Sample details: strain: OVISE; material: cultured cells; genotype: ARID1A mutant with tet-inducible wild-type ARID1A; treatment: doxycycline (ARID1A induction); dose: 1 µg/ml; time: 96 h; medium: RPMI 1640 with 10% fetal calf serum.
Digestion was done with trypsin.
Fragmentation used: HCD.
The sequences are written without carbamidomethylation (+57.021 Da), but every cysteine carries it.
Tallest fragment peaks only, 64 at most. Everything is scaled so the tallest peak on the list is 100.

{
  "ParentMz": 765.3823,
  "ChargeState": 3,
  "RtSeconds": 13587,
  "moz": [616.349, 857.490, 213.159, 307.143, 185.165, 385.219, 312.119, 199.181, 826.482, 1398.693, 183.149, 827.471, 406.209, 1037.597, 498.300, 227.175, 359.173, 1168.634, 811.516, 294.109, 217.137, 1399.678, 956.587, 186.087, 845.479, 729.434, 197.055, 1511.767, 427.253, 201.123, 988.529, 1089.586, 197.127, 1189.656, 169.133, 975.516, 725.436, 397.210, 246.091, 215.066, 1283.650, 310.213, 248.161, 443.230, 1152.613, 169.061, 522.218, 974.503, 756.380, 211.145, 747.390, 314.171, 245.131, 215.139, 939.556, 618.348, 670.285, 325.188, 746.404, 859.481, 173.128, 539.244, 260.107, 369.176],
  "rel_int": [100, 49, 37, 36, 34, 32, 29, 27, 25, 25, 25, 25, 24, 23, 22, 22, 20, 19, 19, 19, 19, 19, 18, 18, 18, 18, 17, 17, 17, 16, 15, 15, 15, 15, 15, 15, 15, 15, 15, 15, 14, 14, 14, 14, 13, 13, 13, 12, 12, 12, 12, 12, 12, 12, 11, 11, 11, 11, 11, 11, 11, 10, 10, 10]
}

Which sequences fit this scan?
(ac)-DGPLNMILDDGGDLTNLIHTK (very strong, 99%)

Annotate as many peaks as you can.
- b(2)-H2O, 197.06
- b(2), 215.07
- y(2), 248.16
- b(3)-H2O, 294.11
- b(3), 312.12
- int. PLN, 325.19
- int. LNM, 359.17
- y(3), 385.22
- y(4), 498.30
- b(5)-NH3, 522.22
- b(5), 539.24
- b(6), 670.29
- y(6), 725.44
- y(14)-H2O 2+, 747.39
- y(14) 2+, 756.38
- y(7), 826.48
- y(8), 939.56
- y(11), 1168.63
- y(12), 1283.65
- y(13), 1398.69
- y(14), 1511.77